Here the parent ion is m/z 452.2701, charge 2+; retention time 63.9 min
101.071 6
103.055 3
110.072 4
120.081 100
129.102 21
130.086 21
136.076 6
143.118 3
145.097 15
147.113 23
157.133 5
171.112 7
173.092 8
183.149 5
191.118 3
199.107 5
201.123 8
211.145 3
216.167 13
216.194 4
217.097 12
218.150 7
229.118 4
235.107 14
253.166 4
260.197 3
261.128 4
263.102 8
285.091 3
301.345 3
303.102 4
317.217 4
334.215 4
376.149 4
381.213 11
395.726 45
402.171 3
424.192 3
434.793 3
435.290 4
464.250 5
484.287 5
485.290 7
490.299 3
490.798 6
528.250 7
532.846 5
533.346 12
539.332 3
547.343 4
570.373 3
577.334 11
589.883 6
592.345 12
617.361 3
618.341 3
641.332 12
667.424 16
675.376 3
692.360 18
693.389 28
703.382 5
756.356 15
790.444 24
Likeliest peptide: IPTFQGLK
Match confidence: confident
PTMs: none
Elemental formula: C43H70N10O11
Monoisotopic mass: 902.5226 Da
Error: +3.4 ppm
From protein: N-acetylneuraminate lyase (Npl, Q9DCJ9)
Species: Mus musculus
Order not shown by the fragments: F4-Q5
What each peak is:
147.113: y1
260.197: y2
317.217: y3
592.345: y5
693.389: y6
790.444: y7
395.726: y7++
211.145: b2
129.102: y1-H2O
130.086: y1-NH3
675.376: y6-H2O
183.149: a2
143.118: GL-CO internal
171.112: GL internal
199.107: PT internal
101.071: Imm-Q
120.081: Imm-F

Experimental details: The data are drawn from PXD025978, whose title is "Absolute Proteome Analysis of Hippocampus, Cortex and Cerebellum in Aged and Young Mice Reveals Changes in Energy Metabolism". Origin (species): Mus musculus. Sample conditions: strain: C57BL/10J; extract: SDS lysate, MED FASP LysC and trypsin digest. Protease for the digest: trypsin. Instrument and fragmentation method: Q Exactive HF, HCD.